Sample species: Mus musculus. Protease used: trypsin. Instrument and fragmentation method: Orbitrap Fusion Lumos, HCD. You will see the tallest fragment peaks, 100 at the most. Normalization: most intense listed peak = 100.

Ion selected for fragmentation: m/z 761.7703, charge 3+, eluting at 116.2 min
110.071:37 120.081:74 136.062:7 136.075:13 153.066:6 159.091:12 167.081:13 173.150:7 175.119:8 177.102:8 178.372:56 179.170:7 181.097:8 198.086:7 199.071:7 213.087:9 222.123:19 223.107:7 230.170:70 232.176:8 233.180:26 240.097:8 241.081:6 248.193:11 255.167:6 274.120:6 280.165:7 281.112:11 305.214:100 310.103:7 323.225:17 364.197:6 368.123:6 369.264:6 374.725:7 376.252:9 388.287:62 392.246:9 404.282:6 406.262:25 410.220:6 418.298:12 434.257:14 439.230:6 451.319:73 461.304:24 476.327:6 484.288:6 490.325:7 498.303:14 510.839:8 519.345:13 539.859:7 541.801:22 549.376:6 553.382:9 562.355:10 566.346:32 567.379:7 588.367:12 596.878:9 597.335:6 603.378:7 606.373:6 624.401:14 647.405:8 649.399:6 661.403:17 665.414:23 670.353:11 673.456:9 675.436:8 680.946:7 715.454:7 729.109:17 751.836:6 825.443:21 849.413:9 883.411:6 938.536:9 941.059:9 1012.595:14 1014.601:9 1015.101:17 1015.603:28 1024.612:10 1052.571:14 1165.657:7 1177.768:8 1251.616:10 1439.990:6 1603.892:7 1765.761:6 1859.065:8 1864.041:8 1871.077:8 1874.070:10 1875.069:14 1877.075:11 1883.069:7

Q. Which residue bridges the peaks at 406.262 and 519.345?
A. The spacing comes out at 113.083. That corresponds to leucine or isoleucine (L/I), residue mass 113.084.

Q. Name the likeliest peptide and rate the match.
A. [+304.2071]-TLS[+79.9663]K[+304.2071]LNLC[+57.0215]VDK[+304.2071] - very high

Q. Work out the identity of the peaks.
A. cleaved tag (305.21); b1 (406.26); y1 (451.32); b4-H3PO4 2+ (510.84); b2 (519.35); y2 (566.35); b5-H3PO4 2+ (567.38); b3-H3PO4 (588.37); b6-H3PO4 2+ (624.40); y3-H2O (647.41); y3 (665.41); b7-H3PO4 2+ (680.95); p-H3PO4 3+ (729.11); y4 (825.44); y5 (938.54); y6 (1052.57); y7 (1165.66)

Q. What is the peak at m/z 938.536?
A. m/z: 938.536 | Ion: y5 | Description: the last 5 residues (LCVDK), charge 1+

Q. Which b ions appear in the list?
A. b1 and b2.

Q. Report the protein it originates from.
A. Protein ITPRID2 (Itprid2, Q922B9), residues 297 to 307.